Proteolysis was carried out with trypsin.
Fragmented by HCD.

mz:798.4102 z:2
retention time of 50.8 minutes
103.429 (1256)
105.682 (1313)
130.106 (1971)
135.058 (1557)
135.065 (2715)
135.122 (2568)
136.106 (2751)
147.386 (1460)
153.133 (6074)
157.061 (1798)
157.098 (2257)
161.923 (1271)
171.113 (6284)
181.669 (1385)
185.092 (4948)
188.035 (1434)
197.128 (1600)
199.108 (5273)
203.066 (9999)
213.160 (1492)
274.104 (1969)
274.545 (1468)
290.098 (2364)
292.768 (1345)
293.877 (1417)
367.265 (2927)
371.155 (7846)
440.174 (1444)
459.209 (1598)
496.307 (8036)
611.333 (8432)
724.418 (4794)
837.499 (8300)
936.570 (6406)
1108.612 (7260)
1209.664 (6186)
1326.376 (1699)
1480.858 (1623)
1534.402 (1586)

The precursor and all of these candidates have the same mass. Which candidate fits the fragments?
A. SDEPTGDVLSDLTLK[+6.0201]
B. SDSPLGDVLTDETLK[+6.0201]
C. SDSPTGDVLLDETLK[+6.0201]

SDSPTGDVLLDETLK[+6.0201], labeled C.

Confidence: confident
Assignments: {"b2": 203.066, "y5": 611.333, "y7": 837.499, "y4": 496.307, "internal-PTGD": 371.155, "y10": 1108.612, "y8": 936.570, "internal-PT-CO": 171.113, "y11": 1209.664, "y1": 153.133, "internal-PT": 199.108, "internal-SP": 185.092, "y6": 724.418, "y3": 367.265, "y1-NH3": 136.106, "y1-H2O": 135.122, "b3": 290.098, "internal-SP-CO": 157.098, "internal-TGD": 274.104, "internal-LDET": 459.209, "internal-VL": 213.160}